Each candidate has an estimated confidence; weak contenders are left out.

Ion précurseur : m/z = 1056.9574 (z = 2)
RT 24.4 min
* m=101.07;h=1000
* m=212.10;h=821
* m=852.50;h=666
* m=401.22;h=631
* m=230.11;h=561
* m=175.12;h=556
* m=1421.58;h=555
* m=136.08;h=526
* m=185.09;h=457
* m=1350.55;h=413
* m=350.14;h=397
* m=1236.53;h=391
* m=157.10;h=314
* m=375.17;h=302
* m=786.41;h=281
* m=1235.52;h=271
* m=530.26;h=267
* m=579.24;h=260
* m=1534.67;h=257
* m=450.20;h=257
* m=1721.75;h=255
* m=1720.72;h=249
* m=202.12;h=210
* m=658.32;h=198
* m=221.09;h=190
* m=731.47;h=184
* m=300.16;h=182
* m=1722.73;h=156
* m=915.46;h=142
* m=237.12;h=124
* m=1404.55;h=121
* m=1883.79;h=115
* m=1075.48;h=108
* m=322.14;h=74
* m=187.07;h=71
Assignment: [+57.0215]-ATYGELADC[+57.0215]C[+57.0215]EKQEPER
Probability: 75%
Close rivals: something else (25%)
Peaks accounted for: 101.07 a1, 136.08 immonium Y, 175.12 y1, 187.07 internal GE, 202.12 a2, 212.10 b2-H2O, 221.09 internal YG, 230.11 b2, 300.16 internal GEL, 322.14 internal TYG, 350.14 internal YGE, 375.17 b3-H2O, 401.22 y3, 450.20 b4, 530.26 y4, 579.24 b5, 658.32 y5, 786.41 y6, 915.46 y7, 1075.48 y8, 1235.52 y9, 1236.53 y9 M+1, 1350.55 y10, 1404.55 y11-NH3, 1421.58 y11, 1534.67 y12, 1720.72 y14, 1883.79 y15

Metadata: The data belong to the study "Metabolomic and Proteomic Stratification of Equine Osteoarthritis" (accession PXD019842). This sample is of Equus caballus origin. Sample details: material: synovial fluid; extract: native (no depletion). Peptides were produced with trypsin as the protease. Analysis was carried out on Q Exactive.